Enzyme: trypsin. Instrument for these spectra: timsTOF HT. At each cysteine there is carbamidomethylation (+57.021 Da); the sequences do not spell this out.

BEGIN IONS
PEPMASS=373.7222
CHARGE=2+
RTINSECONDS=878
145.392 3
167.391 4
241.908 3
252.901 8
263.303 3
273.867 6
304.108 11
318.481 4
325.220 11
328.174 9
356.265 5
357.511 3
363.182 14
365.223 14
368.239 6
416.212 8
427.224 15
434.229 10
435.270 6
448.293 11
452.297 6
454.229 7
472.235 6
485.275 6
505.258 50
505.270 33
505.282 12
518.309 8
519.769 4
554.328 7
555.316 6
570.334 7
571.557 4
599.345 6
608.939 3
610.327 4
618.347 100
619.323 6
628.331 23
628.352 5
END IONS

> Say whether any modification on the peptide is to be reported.
No, nothing to report.

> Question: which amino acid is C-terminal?
Lysine, i.e. K.

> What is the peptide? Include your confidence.
KLAASEK (95%)

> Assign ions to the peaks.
[(363.18, "y3"), (416.21, "y4-H2O"), (434.23, "y4"), (505.26, "y5"), (618.35, "y6")]

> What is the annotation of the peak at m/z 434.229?
Assignment for m/z 434.229: y4, i.e. the last 4 residues (ASEK), charge 1+.